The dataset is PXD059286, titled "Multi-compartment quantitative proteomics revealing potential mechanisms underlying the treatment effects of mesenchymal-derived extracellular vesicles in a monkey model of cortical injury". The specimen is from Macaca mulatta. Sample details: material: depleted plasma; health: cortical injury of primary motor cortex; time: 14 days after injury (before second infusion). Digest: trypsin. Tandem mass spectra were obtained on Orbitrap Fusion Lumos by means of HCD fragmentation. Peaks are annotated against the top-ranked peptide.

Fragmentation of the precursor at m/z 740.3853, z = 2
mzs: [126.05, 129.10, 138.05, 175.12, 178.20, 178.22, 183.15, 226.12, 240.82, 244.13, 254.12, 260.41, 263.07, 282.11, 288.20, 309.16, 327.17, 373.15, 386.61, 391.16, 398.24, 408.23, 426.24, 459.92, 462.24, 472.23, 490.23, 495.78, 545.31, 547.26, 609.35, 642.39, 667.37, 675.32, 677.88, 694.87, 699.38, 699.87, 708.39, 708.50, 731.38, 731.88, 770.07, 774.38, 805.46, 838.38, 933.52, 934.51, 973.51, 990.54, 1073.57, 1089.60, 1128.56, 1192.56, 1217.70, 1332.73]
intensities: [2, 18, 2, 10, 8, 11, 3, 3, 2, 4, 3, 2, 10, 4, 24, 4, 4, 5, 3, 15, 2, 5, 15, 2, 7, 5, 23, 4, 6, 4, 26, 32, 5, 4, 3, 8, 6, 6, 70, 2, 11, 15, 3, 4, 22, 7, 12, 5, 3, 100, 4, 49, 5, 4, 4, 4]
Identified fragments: 175.12 is y1 +R, 288.20 is y2 +L, 642.39 is y5 +PKE, 805.46 is y6 +Y, 933.52 is y7 +Q, 990.54 is y8 +G, 495.78 is y8^2+, 1089.60 is y9 +V, 545.31 is y9^2+, 1217.70 is y10 +K, 609.35 is y10^2+, 1332.73 is y11 +D, 263.07 is b2 +M[Oxidation]D, 391.16 is b3 +K, 490.23 is b4 +V, 675.32 is b6 +GQ, 838.38 is b7 +Y, 1192.56 is b10 +PKE, 973.51 is y8-NH3, 327.17 is b3-CH4SO, 373.15 is b3-H2O, 426.24 is b4-CH4SO, 472.23 is b4-H2O, 774.38 is b7-CH4SO, 1128.56 is b10-CH4SO, 462.24 is a4, 708.39 is precursor-CH4SO^2+, 731.38 is precursor-H2O^2+, 731.88 is precursor-NH3^2+, 244.13 is internal DK
ID: M[Oxidation]DKVGQYPKELR
Confidence: 99%
PTMs: oxidation on M1
Formula: C64H106N18O20S
Mass error: +0.6 ppm
Explained intensity: 81%
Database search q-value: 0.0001